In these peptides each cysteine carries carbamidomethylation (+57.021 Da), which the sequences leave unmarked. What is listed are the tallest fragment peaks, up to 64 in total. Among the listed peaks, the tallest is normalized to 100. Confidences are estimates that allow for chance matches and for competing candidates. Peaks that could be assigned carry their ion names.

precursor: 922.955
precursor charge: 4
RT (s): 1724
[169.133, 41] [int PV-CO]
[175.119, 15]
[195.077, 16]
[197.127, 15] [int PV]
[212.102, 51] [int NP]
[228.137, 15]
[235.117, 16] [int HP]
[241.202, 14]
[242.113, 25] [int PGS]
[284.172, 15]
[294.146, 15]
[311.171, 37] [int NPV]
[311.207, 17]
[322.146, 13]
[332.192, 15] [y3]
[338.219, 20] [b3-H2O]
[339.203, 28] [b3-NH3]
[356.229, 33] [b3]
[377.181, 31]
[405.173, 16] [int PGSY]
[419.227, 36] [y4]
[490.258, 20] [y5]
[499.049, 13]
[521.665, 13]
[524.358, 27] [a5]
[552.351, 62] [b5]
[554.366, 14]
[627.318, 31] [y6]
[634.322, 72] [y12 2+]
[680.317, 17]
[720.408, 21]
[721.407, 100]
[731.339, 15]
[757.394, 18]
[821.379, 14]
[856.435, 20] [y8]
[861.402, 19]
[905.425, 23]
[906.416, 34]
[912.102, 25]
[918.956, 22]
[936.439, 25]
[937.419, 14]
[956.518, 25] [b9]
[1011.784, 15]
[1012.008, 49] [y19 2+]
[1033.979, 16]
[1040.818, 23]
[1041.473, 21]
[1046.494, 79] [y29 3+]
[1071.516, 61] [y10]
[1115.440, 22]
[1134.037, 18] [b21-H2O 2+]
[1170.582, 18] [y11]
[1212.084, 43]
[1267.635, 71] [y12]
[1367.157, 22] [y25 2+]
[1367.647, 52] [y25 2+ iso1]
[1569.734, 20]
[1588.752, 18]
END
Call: KLNPVPGSYPTQSCHPHLSPSHPVSQTQHASGQK, 0.90
Mods: only the fixed ones; Calculated monoisotopic mass: 3687.7965 Da; Share of listed intensity explained: 57%; Cleavages seen: 12 of 33; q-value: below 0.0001; From protein: Rhomboid domain-containing protein 2 (RHBDD2, Q6NTF9); Species: Homo sapiens; Precursor neutral mass: 3687.791 Da; Stretches of unproven order: K1-N3, P4-V5, P6-Y9, P10-H15, P16-H22, S25-Q26, T27-Q28, G32-K34

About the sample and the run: Source species: Homo sapiens. The sample: material: retinal pigment epithelium, organelle-enriched fraction; clinical group: early AMD (Minnesota Grading System stage 2). Digestion enzyme: trypsin. Instrument for these spectra: Orbitrap Fusion Lumos.